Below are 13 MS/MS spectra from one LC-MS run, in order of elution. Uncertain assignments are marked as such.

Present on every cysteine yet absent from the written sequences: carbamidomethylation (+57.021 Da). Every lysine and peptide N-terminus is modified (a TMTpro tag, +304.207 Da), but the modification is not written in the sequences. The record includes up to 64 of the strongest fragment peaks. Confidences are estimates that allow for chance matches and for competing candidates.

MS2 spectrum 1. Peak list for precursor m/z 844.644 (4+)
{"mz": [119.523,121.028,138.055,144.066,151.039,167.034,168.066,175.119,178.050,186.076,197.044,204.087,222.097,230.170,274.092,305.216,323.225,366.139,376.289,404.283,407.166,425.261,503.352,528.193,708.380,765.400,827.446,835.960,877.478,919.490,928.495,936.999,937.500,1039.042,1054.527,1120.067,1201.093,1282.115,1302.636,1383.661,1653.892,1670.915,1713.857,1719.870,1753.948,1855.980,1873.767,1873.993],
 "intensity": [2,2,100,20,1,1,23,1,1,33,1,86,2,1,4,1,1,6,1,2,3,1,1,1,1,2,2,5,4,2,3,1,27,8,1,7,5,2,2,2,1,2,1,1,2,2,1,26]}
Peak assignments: 175.119 -> y1, 425.261 -> y3, 708.380 -> y6, 765.400 -> y7, 1054.527 -> y10, 404.283 -> b1, 503.352 -> b2, 376.289 -> a1, 138.055 -> oxonium HexNAc fragment, 144.066 -> oxonium HexNAc fragment, 168.066 -> oxonium HexNAc-2H2O, 186.076 -> oxonium HexNAc-H2O, 204.087 -> oxonium HexNAc, 366.139 -> oxonium HexHexNAc, 528.193 -> oxonium Hex2HexNAc, 835.960 -> Y0++, 937.500 -> Y1++, 1039.042 -> Y2++, 1120.067 -> Y3++, 1201.093 -> Y4++, 1282.115 -> Y5++, 1670.915 -> Y0, 1873.993 -> Y1, 305.216 -> cleaved tag
Sequence: VVN[+1704.6347]STTGPGEHLR (90%)

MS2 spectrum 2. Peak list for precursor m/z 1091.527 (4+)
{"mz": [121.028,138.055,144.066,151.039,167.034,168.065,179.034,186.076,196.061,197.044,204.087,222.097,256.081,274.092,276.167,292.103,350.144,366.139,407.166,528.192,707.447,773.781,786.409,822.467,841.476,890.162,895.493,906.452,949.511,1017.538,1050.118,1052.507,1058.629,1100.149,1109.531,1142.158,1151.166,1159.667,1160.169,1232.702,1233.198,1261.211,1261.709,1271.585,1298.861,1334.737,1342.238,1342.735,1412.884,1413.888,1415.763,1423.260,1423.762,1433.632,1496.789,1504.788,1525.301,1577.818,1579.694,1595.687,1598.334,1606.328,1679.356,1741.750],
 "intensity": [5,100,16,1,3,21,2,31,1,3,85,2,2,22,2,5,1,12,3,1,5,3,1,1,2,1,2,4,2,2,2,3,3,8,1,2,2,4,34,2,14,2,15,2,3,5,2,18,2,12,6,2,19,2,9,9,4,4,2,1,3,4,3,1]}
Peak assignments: 276.167 -> y2, 1298.861 -> b3, 1413.888 -> b4, 707.447 -> b4++, 138.055 -> oxonium HexNAc fragment, 144.066 -> oxonium HexNAc fragment, 168.065 -> oxonium HexNAc-2H2O, 186.076 -> oxonium HexNAc-H2O, 204.087 -> oxonium HexNAc, 274.092 -> oxonium NeuAc-H2O, 292.103 -> oxonium NeuAc, 366.139 -> oxonium HexHexNAc, 528.192 -> oxonium Hex2HexNAc, 773.781 -> Y1+++, 822.467 -> Y1+Fuc+++, 841.476 -> Y2+++, 890.162 -> Y2+Fuc+++, 895.493 -> Y3+++, 949.511 -> Y4+++, 1058.629 -> Y0++, 1160.169 -> Y1++, 1233.198 -> Y1+Fuc++, 1261.709 -> Y2++, 1334.737 -> Y2+Fuc++, 1342.735 -> Y3++, 1423.762 -> Y4++, 1504.788 -> Y5++
Sequence: KKEDALNETR carrying about 2247 Da of N-glycan of unsettled composition (90%)

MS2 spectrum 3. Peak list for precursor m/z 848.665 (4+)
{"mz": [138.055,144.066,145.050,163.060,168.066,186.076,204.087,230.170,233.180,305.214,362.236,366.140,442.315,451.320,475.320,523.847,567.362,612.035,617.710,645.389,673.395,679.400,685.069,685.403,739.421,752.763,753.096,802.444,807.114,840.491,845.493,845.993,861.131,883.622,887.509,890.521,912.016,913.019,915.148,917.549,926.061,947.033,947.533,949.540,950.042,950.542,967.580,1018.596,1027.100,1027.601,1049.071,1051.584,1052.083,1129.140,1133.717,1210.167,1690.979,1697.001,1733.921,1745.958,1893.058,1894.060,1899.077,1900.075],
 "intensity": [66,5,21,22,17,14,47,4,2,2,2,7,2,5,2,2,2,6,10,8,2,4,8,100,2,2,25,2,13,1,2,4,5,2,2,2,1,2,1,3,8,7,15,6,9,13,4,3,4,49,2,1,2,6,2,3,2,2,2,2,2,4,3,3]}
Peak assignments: 451.320 -> y1, 883.622 -> y2, 442.315 -> y2++, 523.847 -> y3++, 1133.717 -> y4, 567.362 -> y4++, 362.236 -> b1, 475.320 -> b2, 138.055 -> oxonium HexNAc fragment, 144.066 -> oxonium HexNAc fragment, 168.066 -> oxonium HexNAc-2H2O, 186.076 -> oxonium HexNAc-H2O, 204.087 -> oxonium HexNAc, 366.140 -> oxonium HexHexNAc, 617.710 -> Y0+++, 685.403 -> Y1+++, 753.096 -> Y2+++, 807.114 -> Y3+++, 861.131 -> Y4+++, 915.148 -> Y5+++, 926.061 -> Y0++, 1027.601 -> Y1++, 1129.140 -> Y2++, 1210.167 -> Y3++, 305.214 -> cleaved tag
Sequence: GIN[+1540.5285]ESYKK (90%)

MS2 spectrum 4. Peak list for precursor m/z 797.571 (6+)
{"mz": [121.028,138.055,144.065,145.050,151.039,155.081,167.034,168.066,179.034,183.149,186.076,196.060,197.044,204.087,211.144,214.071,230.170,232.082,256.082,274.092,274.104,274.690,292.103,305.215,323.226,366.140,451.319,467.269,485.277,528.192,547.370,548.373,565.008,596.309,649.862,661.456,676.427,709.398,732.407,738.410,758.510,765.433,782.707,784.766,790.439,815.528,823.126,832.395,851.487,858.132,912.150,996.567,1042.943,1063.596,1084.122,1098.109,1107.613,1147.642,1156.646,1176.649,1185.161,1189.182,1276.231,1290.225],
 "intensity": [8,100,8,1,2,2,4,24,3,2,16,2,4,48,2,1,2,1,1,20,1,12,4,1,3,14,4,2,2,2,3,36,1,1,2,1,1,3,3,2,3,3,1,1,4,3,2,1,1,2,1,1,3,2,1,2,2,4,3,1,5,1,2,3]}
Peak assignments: none made
Sequence: no peptide assigned

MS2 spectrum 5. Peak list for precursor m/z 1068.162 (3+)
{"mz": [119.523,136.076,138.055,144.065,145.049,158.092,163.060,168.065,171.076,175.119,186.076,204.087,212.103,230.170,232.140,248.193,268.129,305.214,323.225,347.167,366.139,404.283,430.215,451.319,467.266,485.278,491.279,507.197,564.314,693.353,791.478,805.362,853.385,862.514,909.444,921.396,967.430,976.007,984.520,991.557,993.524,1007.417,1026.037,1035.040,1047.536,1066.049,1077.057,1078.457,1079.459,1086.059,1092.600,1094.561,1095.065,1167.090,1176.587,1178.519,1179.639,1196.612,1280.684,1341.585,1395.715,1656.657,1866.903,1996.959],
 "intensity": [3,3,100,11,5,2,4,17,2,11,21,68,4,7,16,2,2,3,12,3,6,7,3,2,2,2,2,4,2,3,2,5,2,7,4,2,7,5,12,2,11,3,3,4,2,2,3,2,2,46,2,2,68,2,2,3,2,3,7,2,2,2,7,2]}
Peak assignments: 175.119 -> y1, 791.478 -> y6, 862.514 -> y7, 991.557 -> y8, 1092.600 -> y9, 1179.639 -> y10, 1280.684 -> y11, 1395.715 -> y12, 158.092 -> y1-NH3, 138.055 -> oxonium HexNAc fragment, 144.065 -> oxonium HexNAc fragment, 168.065 -> oxonium HexNAc-2H2O, 186.076 -> oxonium HexNAc-H2O, 204.087 -> oxonium HexNAc, 366.139 -> oxonium HexHexNAc, 993.524 -> Y0++, 1095.065 -> Y1++, 1196.612 -> Y2++, 136.076 -> imm. Y, 305.214 -> cleaved tag
Sequence: TAN[+1216.4229]DTSTEAYNLLLR (90%)

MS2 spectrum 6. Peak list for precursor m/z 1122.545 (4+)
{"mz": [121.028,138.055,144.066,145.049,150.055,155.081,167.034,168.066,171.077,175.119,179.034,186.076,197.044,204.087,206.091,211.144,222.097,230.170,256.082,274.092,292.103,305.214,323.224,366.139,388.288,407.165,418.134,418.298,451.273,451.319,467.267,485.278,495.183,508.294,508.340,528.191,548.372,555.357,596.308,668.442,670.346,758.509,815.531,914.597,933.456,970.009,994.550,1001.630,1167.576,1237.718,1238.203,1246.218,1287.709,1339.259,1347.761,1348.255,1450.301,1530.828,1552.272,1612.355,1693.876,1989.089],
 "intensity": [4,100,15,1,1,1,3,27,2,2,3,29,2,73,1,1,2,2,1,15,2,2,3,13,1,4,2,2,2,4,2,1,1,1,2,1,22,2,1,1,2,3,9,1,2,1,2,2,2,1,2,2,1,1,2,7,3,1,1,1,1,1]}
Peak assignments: 451.319 -> y1, 548.372 -> y2, 758.509 -> y4, 815.531 -> y5, 914.597 -> y6, 1001.630 -> y7, 418.298 -> b1, 555.357 -> b2, 668.442 -> b3, 451.273 -> b5-H2O++, 508.294 -> b6-H2O++, 138.055 -> oxonium HexNAc fragment, 144.066 -> oxonium HexNAc fragment, 168.066 -> oxonium HexNAc-2H2O, 186.076 -> oxonium HexNAc-H2O, 204.087 -> oxonium HexNAc, 274.092 -> oxonium NeuAc-H2O, 292.103 -> oxonium NeuAc, 366.139 -> oxonium HexHexNAc, 528.191 -> oxonium Hex2HexNAc, 1246.218 -> Y0++, 1347.761 -> Y1++, 155.081 -> int GP, 211.144 -> int PL, 305.214 -> cleaved tag
Sequence: LHINHNN[+1995.7301]LTESVGPLPK (90%)

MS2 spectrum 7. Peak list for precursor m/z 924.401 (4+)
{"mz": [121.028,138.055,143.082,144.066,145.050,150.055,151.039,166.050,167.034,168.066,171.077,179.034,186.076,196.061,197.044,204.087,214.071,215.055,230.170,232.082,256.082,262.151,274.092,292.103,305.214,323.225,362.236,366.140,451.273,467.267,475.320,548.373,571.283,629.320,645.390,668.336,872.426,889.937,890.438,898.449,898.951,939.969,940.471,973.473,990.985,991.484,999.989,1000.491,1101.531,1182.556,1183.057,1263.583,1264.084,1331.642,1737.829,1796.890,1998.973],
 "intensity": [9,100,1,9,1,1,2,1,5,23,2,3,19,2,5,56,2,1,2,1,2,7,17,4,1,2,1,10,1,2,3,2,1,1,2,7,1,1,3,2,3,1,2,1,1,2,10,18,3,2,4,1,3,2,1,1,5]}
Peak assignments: 262.151 -> y2, 571.283 -> y5, 668.336 -> y6, 872.426 -> y8, 973.473 -> y9, 1101.531 -> y10, 138.055 -> oxonium HexNAc fragment, 144.066 -> oxonium HexNAc fragment, 168.066 -> oxonium HexNAc-2H2O, 186.076 -> oxonium HexNAc-H2O, 204.087 -> oxonium HexNAc, 366.140 -> oxonium HexHexNAc, 898.449 -> Y0++, 999.989 -> Y1++, 1182.556 -> Y3++, 1263.583 -> Y4++, 1998.973 -> Y1, 305.214 -> cleaved tag, 898.951 -> Y0++ iso1, 1000.491 -> Y1++ iso1, 1183.057 -> Y3++ iso1, 1264.084 -> Y4++ iso1
Sequence: FENQTGFPPPDSR carrying about 1899 Da of N-glycan of unsettled composition (90%)

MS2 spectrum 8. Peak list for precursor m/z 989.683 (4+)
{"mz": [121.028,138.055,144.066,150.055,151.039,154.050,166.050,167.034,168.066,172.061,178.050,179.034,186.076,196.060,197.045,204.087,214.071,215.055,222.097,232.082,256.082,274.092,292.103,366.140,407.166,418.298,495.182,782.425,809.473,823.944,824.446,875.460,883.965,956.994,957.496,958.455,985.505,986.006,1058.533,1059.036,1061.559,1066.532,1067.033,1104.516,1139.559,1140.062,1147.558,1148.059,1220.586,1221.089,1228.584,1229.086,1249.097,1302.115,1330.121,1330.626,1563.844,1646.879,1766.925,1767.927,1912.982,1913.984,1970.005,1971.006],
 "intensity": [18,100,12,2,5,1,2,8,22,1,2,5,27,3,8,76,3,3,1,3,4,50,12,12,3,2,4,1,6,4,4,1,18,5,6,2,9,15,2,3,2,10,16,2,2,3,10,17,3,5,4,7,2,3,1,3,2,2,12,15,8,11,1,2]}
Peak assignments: none made
Sequence: no peptide assigned

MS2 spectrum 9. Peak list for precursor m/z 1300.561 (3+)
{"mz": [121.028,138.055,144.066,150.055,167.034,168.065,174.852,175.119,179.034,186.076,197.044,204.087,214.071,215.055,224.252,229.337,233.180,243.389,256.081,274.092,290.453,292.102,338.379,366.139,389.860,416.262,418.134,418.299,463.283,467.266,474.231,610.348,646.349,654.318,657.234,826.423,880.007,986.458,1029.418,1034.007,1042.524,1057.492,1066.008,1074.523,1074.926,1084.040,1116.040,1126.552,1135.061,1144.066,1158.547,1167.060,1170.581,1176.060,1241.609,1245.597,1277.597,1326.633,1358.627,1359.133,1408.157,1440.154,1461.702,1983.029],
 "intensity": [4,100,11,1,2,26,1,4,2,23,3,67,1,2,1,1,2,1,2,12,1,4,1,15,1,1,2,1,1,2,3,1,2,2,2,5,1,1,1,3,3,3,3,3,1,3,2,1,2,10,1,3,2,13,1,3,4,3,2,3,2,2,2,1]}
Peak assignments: 175.119 -> y1, 416.262 -> y3, 646.349 -> y5, 463.283 -> b2, 610.348 -> b3, 826.423 -> b5, 986.458 -> b6, 1057.492 -> b7, 1170.581 -> b8, 1241.609 -> b9, 1074.523 -> y9-NH3, 138.055 -> oxonium HexNAc fragment, 144.066 -> oxonium HexNAc fragment, 168.065 -> oxonium HexNAc-2H2O, 186.076 -> oxonium HexNAc-H2O, 204.087 -> oxonium HexNAc, 274.092 -> oxonium NeuAc-H2O, 292.102 -> oxonium NeuAc, 366.139 -> oxonium HexHexNAc, 657.234 -> oxonium HexHexNAcNeuAc, 1176.060 -> Y1++, 1277.597 -> Y2++, 1358.627 -> Y3++, 1359.133 -> Y3++ iso1
Sequence: GTFTDCALAN[+1751.6242]M[+15.9949]TEQIR (90%)

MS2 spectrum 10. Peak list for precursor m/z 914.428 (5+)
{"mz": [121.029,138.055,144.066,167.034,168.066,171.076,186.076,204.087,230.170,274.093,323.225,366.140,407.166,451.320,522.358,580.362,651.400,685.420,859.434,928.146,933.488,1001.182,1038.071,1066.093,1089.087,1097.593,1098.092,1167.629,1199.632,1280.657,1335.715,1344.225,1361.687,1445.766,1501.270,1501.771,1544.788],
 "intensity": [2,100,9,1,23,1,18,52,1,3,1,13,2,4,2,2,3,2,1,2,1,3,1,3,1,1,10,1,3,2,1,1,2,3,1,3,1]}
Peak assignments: 451.320 -> y1, 522.358 -> y2, 685.420 -> y3, 1361.687 -> y9, 138.055 -> oxonium HexNAc fragment, 144.066 -> oxonium HexNAc fragment, 168.066 -> oxonium HexNAc-2H2O, 186.076 -> oxonium HexNAc-H2O, 204.087 -> oxonium HexNAc, 366.140 -> oxonium HexHexNAc, 933.488 -> Y0+++, 1001.182 -> Y1+++, 1501.270 -> Y1++, 1501.771 -> Y1++ iso1
Sequence: YELRVDLEDFENNTAYAK carrying about 1769 Da of N-glycan of unsettled composition, taking the precursor as the M+1 isotope peak (90%)

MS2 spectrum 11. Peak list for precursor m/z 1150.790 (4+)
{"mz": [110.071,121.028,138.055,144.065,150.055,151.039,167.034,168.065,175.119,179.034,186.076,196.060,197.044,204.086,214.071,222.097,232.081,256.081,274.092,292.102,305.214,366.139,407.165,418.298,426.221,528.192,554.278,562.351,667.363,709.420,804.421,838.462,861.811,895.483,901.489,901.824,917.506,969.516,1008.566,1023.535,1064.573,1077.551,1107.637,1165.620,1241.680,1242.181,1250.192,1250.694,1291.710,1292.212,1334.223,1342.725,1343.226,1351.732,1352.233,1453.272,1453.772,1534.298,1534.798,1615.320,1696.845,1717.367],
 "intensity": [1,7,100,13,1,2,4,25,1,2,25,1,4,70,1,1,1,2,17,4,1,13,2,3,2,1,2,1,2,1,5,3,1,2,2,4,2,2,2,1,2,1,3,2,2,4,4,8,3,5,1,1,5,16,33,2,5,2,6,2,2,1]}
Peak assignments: 175.119 -> y1, 426.221 -> y3, 554.278 -> y4, 667.363 -> y5, 804.421 -> y6, 917.506 -> y7, 1064.573 -> y8, 1165.620 -> y9, 969.516 -> y16++, 418.298 -> b1, 562.351 -> b3, 709.420 -> b4, 838.462 -> b5, 895.483 -> b6, 1008.566 -> b7, 1107.637 -> b8, 138.055 -> oxonium HexNAc fragment, 144.065 -> oxonium HexNAc fragment, 168.065 -> oxonium HexNAc-2H2O, 186.076 -> oxonium HexNAc-H2O, 204.086 -> oxonium HexNAc, 274.092 -> oxonium NeuAc-H2O, 292.102 -> oxonium NeuAc, 366.139 -> oxonium HexHexNAc, 528.192 -> oxonium Hex2HexNAc, 901.489 -> Y1+++, 1250.192 -> Y0++, 1351.732 -> Y1++, 1453.272 -> Y2++, 1534.298 -> Y3++, 1615.320 -> Y4++, 110.071 -> imm. H, 305.214 -> cleaved tag, 901.824 -> Y1+++ iso1, 1250.694 -> Y0++ iso1, 1352.233 -> Y1++ iso1, 1453.772 -> Y2++ iso1, 1534.798 -> Y3++ iso1
Sequence: LGSFEGLVNLTFIHLQHNR plus an N-glycan near 2101 Da; its composition is open (90%)

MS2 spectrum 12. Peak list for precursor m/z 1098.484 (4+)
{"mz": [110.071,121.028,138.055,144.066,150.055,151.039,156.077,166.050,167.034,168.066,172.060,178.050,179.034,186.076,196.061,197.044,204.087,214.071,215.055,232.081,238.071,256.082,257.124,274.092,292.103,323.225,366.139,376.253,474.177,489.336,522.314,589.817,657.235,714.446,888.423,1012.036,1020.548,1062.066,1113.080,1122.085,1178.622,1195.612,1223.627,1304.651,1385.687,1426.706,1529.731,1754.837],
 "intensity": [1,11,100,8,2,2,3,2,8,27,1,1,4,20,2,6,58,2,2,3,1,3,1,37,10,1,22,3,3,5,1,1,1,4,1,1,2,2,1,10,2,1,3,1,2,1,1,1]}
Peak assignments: 156.077 -> y1, 257.124 -> y2, 474.177 -> y4, 888.423 -> y8, 376.253 -> b1, 489.336 -> b2, 714.446 -> b4, 138.055 -> oxonium HexNAc fragment, 144.066 -> oxonium HexNAc fragment, 168.066 -> oxonium HexNAc-2H2O, 186.076 -> oxonium HexNAc-H2O, 204.087 -> oxonium HexNAc, 366.139 -> oxonium HexHexNAc, 1020.548 -> Y0++, 1122.085 -> Y1++, 1223.627 -> Y2++, 1304.651 -> Y3++, 1385.687 -> Y4++, 110.071 -> imm. H
Sequence: ALPQPQNVTSLLGCTH, glycosylated (about 2351 Da of glycan, composition uncertain) (90%)

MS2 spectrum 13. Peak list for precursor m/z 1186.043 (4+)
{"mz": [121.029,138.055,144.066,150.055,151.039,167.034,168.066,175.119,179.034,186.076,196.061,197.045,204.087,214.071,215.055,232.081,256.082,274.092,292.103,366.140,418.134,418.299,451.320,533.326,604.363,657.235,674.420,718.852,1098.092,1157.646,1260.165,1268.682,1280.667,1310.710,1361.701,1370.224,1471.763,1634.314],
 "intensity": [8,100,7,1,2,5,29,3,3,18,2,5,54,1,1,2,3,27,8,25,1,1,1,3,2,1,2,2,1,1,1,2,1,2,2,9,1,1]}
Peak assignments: 175.119 -> y1, 674.420 -> y6, 418.299 -> b1, 533.326 -> b2, 604.363 -> b3, 1157.646 -> b8, 1361.701 -> y12-H2O, 138.055 -> oxonium HexNAc fragment, 144.066 -> oxonium HexNAc fragment, 168.066 -> oxonium HexNAc-2H2O, 186.076 -> oxonium HexNAc-H2O, 204.087 -> oxonium HexNAc, 274.092 -> oxonium NeuAc-H2O, 292.103 -> oxonium NeuAc, 366.140 -> oxonium HexHexNAc, 657.235 -> oxonium HexHexNAcNeuAc, 1268.682 -> Y0++, 1370.224 -> Y1++, 1471.763 -> Y2++
Sequence: LDAPTNLQFVN[+2204.7724]ETDSTVLVR (90%)

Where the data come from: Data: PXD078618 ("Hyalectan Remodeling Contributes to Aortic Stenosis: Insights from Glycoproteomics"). The origin of the sample is Homo sapiens. Guanidine HCl extracts of valve leaflets; reduction, alkylation, trypsin/LysC digestion, C18 cleanup, TMTpro 16plex labelling, HILIC-Z glycopeptide enrichment into 16 fractions; nanoLC C18 on Orbitrap Ascend with HCD-alt-EThcD. The sample: material: aortic valve leaflet; extract: guanidine HCl extract, glycopeptide enriched (HILIC-Z); multiplexed groups: control valve, noncalcified and calcified regions of diseased valve, pooled reference. Peptides were produced with trypsin as the protease. Acquisition details: instrument Orbitrap Ascend, fragmentation HCD.